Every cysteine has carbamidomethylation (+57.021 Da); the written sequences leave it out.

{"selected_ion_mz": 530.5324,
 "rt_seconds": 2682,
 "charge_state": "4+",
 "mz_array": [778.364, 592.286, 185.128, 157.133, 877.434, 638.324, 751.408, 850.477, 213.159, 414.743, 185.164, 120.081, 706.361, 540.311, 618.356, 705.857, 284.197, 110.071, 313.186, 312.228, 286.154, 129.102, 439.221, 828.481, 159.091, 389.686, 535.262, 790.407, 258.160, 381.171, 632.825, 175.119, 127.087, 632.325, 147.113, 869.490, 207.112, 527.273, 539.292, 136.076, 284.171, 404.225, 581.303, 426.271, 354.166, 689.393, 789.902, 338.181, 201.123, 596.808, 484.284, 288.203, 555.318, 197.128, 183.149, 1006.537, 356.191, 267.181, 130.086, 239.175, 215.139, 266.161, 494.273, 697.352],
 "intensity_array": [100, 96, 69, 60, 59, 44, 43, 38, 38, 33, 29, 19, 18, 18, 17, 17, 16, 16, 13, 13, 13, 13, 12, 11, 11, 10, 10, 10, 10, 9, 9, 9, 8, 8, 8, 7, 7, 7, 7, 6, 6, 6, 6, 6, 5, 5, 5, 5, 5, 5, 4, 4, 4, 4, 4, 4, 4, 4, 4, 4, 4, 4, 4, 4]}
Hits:
1) AIQINPAFADAHSNLASIHK picked at isotope +1 90%
PTMs: none | Chemical formula: C94H148N28O28 | Monoisotopic mass: 2117.1018 Da | Protein: UDP-N-acetylglucosamine--peptide N-acetylglucosaminyltransferase 110 kDa subunit (OGT, O15294) | Residues: 421-440 | Organism: Homo sapiens | Order taken from the database: A1-I2, P6-A7, S13-L15, S17-I18
Labelled peaks: 110.071 -> imm. H | 120.081 -> imm. F | 129.102 -> y1-H2O+ | 130.086 -> y1-NH3+ | 147.113 -> y1+ | 157.133 -> a2+ | 185.128 -> b2+ | 266.161 -> y2-H2O+ | 284.171 -> y2+ | 313.186 -> b3+ | 338.181 -> internal SIH | 356.191 -> internal QIN | 426.271 -> b4+ | 484.284 -> y4+ | 539.292 -> y10++ | 540.311 -> b5+ | 555.318 -> y5+ | 596.808 -> y11++ | 632.325 -> y12++ | 632.825 -> y12++ 13C | 697.352 -> y13-NH3++ | 705.857 -> y13++ | 706.361 -> y13++ 13C | 789.902 -> y15++ | 790.407 -> y15++ 13C | 869.490 -> y8+ | 1006.537 -> y9+

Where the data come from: Species sampled: Homo sapiens. The sample was digested using trypsin. The fragments were produced by HCD.